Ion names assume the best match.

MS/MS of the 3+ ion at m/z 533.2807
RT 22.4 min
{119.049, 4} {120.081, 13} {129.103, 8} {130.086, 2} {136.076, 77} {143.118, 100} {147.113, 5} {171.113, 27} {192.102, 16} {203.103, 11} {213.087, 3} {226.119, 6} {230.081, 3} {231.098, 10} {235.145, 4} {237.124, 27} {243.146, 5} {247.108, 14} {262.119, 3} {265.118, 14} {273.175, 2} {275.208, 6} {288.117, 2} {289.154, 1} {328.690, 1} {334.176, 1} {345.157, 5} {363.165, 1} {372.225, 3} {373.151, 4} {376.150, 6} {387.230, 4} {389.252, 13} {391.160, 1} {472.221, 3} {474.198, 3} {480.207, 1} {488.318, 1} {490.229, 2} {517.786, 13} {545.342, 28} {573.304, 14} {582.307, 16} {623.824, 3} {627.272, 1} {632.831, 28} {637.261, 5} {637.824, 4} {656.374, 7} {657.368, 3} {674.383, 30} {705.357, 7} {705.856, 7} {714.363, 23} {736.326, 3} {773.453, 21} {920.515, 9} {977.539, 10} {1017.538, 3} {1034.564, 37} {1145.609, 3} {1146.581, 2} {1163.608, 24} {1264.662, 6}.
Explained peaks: immonium F 120.081; y1-18 129.103; y1-17 130.086; immonium Y 136.076; a2 143.118; y1 147.113; b2 171.113; TE-28 internal 203.103; TE-18 internal 213.087; TE internal 231.098; YT-28 internal 237.124; NK internal 243.146; YT-18 internal 247.108; GGF internal 262.119; YT internal 265.118; y5(2+) 273.175; y2 275.208; TEG internal 288.117; y6-18(2+) 328.690; b3 334.176; y3-17 372.225; y7(2+) 387.230; y3 389.252; EGGF internal 391.160; y4 488.318; y10(2+) 517.786; y5 545.342; y11-18(2+) 573.304; y11(2+) 582.307; y12-18(2+) 623.824; y12(2+) 632.831; y6-18 656.374; y6 674.383; y13-18(2+) 705.357; y13-17(2+) 705.856; y13(2+) 714.363; y7 773.453; y8 920.515; y9 977.539; y10-17 1017.538; y10 1034.564; y11-17 1146.581; y11 1163.608; y12 1264.662
Sequence: AVYTEGGFVEGVNKK, 99%
Matched intensity: 89%; Cleavages seen: 13 of 14; Protein match: Bile salt-activated lipase (CEL, P19835); Organism: Homo sapiens; Measured neutral mass: 1596.820 Da; Order taken from the database: A1-V2

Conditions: Origin (species): Homo sapiens. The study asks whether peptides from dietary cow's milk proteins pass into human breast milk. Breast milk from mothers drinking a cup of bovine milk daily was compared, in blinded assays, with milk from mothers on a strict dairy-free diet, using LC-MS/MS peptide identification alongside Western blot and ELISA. Sample conditions: material: breast milk. MS/MS fragmentation: HCD.